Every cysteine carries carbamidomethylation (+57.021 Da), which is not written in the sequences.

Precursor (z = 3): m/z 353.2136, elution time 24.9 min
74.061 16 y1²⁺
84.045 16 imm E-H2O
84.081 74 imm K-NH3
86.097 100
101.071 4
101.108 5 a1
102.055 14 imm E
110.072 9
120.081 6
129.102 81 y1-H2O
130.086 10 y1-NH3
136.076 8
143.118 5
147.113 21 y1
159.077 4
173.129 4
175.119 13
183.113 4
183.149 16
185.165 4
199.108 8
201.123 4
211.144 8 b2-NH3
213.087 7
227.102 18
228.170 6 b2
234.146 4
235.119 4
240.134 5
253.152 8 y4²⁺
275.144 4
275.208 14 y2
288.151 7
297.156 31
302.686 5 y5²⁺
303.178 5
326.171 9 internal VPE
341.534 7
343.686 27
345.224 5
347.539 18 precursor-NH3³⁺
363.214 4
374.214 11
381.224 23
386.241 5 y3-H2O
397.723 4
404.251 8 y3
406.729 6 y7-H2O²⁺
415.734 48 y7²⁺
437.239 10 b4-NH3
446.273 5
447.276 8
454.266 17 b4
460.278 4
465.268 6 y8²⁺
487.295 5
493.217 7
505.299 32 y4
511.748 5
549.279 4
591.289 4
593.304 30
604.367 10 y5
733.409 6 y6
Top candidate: KVPEVTEKK
P(correct): 0.99
Competing matches: n/a
Elemental formula: C47H84N12O15 | Matched intensity: 51% | Bonds covered: 8 of 8 | Protein: Protein cholesin (CHLSN, Q9BRJ6) | Organism: Homo sapiens | Order not shown by the fragments: none

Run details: Organism(s): Homo sapiens. Recorded for this sample: material: glioblastoma cell line cells. Fragmentation technique: HCD.